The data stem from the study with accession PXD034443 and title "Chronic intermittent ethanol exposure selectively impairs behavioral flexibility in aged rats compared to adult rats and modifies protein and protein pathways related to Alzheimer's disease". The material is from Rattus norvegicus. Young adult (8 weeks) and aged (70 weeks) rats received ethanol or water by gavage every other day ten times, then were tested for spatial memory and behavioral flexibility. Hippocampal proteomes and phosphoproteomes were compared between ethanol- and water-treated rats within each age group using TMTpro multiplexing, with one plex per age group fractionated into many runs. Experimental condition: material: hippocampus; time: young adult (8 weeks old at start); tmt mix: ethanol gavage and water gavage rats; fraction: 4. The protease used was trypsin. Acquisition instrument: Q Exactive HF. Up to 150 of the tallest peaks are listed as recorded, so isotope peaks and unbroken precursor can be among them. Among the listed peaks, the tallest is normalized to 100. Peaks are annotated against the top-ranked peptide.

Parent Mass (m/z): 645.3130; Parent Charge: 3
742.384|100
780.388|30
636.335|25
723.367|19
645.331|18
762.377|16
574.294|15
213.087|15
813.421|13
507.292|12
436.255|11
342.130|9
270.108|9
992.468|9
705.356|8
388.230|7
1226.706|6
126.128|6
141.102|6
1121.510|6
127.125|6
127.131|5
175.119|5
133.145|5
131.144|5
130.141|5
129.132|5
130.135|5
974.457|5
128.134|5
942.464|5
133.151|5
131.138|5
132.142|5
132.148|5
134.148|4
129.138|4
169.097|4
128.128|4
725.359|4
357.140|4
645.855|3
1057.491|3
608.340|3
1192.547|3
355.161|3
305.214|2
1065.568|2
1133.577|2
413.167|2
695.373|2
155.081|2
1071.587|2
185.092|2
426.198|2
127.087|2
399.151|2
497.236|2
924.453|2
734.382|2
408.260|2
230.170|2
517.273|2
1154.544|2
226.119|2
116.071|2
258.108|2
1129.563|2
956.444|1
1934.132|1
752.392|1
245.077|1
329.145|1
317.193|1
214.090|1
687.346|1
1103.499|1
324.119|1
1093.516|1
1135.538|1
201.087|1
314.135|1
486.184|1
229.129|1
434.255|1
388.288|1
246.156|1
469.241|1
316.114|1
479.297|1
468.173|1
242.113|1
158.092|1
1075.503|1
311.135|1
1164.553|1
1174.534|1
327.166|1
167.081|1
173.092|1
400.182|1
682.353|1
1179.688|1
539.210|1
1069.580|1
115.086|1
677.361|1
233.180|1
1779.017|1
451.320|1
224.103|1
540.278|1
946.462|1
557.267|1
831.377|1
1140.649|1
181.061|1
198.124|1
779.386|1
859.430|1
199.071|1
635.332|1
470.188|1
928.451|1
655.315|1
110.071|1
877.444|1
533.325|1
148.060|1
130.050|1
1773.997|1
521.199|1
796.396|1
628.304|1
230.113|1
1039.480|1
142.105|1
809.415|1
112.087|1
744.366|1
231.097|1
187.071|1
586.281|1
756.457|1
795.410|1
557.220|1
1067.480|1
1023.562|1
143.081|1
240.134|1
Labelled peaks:
y(1): 175.119
y(2): 246.156
y(3): 317.193
y(4): 388.230
y(5): 517.273
y(6): 574.294
y(8): 742.384
y(9): 813.421
y(10): 942.464
y(11): 1057.491
y(12): 1154.544
b(1): 436.255
b(2): 507.292
b(3): 636.335
b(4): 723.367
b(5): 780.388
b(6): 877.444
b(7): 992.468
b(8): 1121.510
b(9): 1192.547
y(1)-NH3: 158.092
y(2)-NH3: 229.129
y(6)-NH3: 557.267
y(7)-NH3: 628.304
y(8)-NH3: 725.359
y(9)-H2O: 795.410
y(9)-NH3: 796.396
y(10)-H2O: 924.453
y(11)-H2O: 1039.480
b(4)-H2O: 705.356
b(5)-H2O: 762.377
b(6)-H2O: 859.430
b(7)-H2O: 974.457
b(8)-H2O: 1103.499
b(9)-H2O: 1174.534
a(1): 408.260
a(2): 479.297
a(3): 608.340
a(4): 695.373
a(5): 752.392
a(8): 1093.516
a(9): 1164.553
AA-CO internal: 115.086
GP-CO internal: 127.087
AP-CO internal: 141.102
AA internal: 143.081
GP internal: 155.081
AP internal: 169.097
AE-CO internal: 173.092
PD-CO internal: 185.092
GE internal: 187.071
AE internal: 201.087
PD internal: 213.087
SGP-H2O internal: 224.103
PAG internal: 226.119
APA internal: 240.134
SGP internal: 242.113
DE internal: 245.077
AGE internal: 258.108
GPD internal: 270.108
DEA internal: 316.114
PDE-H2O internal: 324.119
AGEA internal: 329.145
PDE internal: 342.130
PAGE internal: 355.161
SGPD internal: 357.140
GPDE internal: 399.151
PDEA internal: 413.167
PAGEA internal: 426.198
PAGEAA internal: 497.236
imm R-NH3: 112.087
intact tag: 305.214
reporter: 126.128
reporter: 127.125
reporter: 127.131
reporter: 128.128
reporter: 128.134
reporter: 129.132
reporter: 129.138
reporter: 130.135
reporter: 130.141
reporter: 131.138
reporter: 131.144
reporter: 132.142
reporter: 132.148
reporter: 133.145
reporter: 133.151
reporter: 134.148
AP-CO internal 13C: 142.105
PD internal 13C: 214.090
Call: (+304.21)-MAESGPDEAPAGEAAAR
Estimated confidence: firm
Modifications: a TMTpro tag on the N-terminus | Monoisotopic mass: 1932.9172 Da | Mass error: -0.0 ppm | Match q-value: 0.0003 | Protein: Oxidation resistance protein 1 (Oxr1, Q4V8B0) | Position in protein: 626-642 | Species: Rattus norvegicus | Precursor neutral mass: 1932.917 Da | Stretches of unproven order: P10-A11